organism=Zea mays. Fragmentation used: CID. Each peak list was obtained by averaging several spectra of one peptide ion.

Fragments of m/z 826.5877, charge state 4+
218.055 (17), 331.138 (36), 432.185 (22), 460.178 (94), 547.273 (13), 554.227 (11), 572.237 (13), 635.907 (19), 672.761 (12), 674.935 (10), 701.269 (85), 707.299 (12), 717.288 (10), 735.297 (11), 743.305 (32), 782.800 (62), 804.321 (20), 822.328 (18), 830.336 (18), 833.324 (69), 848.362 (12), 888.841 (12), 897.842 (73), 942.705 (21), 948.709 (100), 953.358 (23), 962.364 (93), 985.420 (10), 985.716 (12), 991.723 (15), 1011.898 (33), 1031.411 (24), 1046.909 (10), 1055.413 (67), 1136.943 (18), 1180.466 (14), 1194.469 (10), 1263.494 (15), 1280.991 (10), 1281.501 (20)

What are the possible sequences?
GC[+57.0215]LEPWSNSYSVEETYGEDDHADDDREK (confidence 99%)

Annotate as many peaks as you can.
  948.709 y24+++
  460.178 b4+
  962.364 y16++
  701.269 y12++
  897.842 y15++
  833.324 y14++
  1055.413 y18++
  782.800 y13++
  331.138 b3+
  1011.898 y17++
  743.305 b6+
  1031.411 b9+
  953.358 y16-H2O++
  432.185 a4+
  1281.501 b11+
  1136.943 y19++
  830.336 b7+
  218.055 b2+
  1263.494 b11-H2O+
  991.723 y25+++
  1180.466 y20++
  547.273 y4+
  572.237 internal PWSNS
  848.362 y7+
  672.761 y11++
  888.841 y15-H2O++
  735.297 internal PWSNSY
  1280.991 y22++
  674.935 y17+++
  985.420 y8+
  1046.909 y18-NH3++
  1194.469 b10+

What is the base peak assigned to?
The annotation at m/z 948.709 is y24+++, which stands for the last 24 residues (PWSNSYSVEETYGEDDHADDDREK), charge 3+.

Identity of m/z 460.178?
The peak at m/z 460.178 is the ion b4+, which here means the first 4 residues (GCLE), charge 1+.

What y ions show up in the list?
y4, y7, y8, y11, y12, y13, y14, y15, y16, y17, y18, y19, y20, y22, y24 and y25.